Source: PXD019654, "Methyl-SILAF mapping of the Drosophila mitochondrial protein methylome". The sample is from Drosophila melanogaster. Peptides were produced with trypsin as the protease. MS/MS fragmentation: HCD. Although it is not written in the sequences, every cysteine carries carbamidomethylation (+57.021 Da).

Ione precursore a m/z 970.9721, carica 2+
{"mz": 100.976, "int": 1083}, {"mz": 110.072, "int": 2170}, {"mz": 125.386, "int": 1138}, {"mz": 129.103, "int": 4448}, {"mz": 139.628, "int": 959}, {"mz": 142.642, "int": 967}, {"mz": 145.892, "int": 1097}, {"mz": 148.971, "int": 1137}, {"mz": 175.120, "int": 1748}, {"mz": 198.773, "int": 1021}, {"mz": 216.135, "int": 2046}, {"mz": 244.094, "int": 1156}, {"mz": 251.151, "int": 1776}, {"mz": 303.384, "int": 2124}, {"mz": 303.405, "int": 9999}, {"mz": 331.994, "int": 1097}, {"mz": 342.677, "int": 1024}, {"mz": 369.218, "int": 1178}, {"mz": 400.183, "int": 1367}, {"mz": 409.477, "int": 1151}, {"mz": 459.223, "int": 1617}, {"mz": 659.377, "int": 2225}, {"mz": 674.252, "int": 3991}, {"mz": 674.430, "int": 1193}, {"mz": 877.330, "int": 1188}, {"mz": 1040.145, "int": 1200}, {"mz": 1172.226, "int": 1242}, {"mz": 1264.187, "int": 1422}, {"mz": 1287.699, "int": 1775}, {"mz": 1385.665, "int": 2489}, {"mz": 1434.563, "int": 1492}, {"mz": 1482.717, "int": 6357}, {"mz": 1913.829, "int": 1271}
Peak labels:
| m/z | ion |
|---|---|
| 175.120 | y1 |
| 659.377 | y5 |
| 1385.665 | y11 |
| 1482.717 | y12 |
| 216.135 | b2 |
| 459.223 | b4 |
Putative peptide: SKNEPPSYTYDELIER
Conf.: 90%
Precursor error: +6.9 ppm
Protein: LD40450p (Dmel\CG11309, Q9VP51)
Position in protein: 199-214
Taxon: Drosophila melanogaster
Observed mass: 1939.930 Da
Order taken from the database: S1-K2, N3-E4, P6-D11, E12-E15